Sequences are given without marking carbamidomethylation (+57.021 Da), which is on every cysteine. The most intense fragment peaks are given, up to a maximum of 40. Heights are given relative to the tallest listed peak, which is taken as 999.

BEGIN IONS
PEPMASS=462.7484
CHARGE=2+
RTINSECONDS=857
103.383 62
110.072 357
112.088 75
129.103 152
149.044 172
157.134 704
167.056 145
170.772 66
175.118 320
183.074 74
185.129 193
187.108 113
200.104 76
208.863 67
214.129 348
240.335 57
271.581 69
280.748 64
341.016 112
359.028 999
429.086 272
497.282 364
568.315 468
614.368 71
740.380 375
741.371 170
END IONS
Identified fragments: [(175.118, "y1"), (497.282, "y4"), (568.315, "y5"), (740.380, "y7"), (185.129, "b2"), (157.134, "a2"), (112.088, "immonium R-NH3")]
Call: ALGDAPPQR - secure, 99%
Calculated monoisotopic mass: 923.4825 Da | Share of listed intensity explained: 42% | Source protein: HTH-type transcriptional regulator MmpR5 (mmpR5, I6Y8F7) | Species: Mycobacterium tuberculosis

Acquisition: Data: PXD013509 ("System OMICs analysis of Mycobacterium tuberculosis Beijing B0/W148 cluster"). Sample species: Mycobacterium tuberculosis. Sample conditions: material: cells; medium: Middlebrook 7H9 with OADC; extract: whole-cell lysate, in-gel trypsin digest. The proteins underwent trypsin digestion. Analysis was carried out on Q Exactive.